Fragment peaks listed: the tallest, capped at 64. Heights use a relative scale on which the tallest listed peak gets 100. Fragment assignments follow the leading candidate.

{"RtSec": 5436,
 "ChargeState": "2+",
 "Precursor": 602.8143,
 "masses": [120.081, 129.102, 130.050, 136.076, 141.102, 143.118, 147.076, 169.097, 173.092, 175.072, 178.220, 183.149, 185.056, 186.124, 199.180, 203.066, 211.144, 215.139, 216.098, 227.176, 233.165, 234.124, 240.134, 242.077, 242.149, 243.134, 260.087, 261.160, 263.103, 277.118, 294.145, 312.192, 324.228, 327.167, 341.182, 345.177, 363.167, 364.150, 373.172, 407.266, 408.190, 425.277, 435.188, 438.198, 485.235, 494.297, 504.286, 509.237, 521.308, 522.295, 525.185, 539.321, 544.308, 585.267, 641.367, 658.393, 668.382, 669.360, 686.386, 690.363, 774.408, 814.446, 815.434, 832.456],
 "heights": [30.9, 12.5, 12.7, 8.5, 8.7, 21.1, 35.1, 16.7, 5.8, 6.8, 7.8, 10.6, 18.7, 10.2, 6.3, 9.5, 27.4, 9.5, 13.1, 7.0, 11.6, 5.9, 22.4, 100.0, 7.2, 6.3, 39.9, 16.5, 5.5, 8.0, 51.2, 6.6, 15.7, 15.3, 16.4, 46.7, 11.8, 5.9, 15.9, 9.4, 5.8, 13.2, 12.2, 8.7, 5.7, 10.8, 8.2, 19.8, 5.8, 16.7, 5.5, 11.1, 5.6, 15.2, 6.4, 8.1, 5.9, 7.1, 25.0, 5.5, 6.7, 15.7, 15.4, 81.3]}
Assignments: [(242.08, "b(3)-H2O"), (832.46, "y(7)"), (294.15, "y(2)"), (345.18, "a(4)"), (260.09, "b(3)"), (147.08, "y(1)"), (120.08, "immonium F"), (211.14, "internal-IP"), (686.39, "internal-PLLTNF"), (509.24, "y(4)"), (185.06, "b(2)-H2O"), (373.17, "b(4)"), (814.45, "y(7)-H2O"), (324.23, "internal-IPL"), (815.43, "y(7)-NH3"), (425.28, "internal-PLLT"), (216.10, "internal-TN"), (130.05, "y(1)-NH3"), (363.17, "internal-TNF"), (539.32, "internal-PLLTN"), (183.15, "internal-IP-CO"), (215.14, "internal-LT"), (203.07, "b(2)"), (277.12, "y(2)-NH3"), (227.18, "internal-LL"), (175.07, "a(2)"), (199.18, "internal-LL-CO"), (408.19, "y(3)")]
Candidate peptides:
1. DSGIPLLTNFQ - 99%
PTMs: none
Calculated mass: 1203.6136 Da
Explained intensity: 65%
Backbone bonds with an ion: 7 of 10
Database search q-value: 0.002
Protein: Carbamoyl-phosphate synthase [ammonia], mitochondrial (CPS1, P31327)
Protein positions: 1458-1468
Protein's organism: Homo sapiens
Precursor neutral mass: 1203.614 Da

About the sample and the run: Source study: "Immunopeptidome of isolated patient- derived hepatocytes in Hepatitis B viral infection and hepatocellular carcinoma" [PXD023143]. The origin of the sample is Homo sapiens. The study maps HLA class I peptides presented by primary hepatocytes isolated from liver tissue of patients with HBV infection and/or hepatocellular carcinoma, to find HBV-derived and tumour-associated antigen peptides for immunotherapy. Hepatocytes from tumour-free and tumour tissues were isolated without perfusion, HLA-I complexes were immunoprecipitated, and the eluted peptides were identified by LC-MS/MS. Recorded for this sample: extract: HLA-I bound peptides (immunoprecipitation). Enzyme field: none; sample not digested. Instrument: Orbitrap Fusion Lumos, HCD.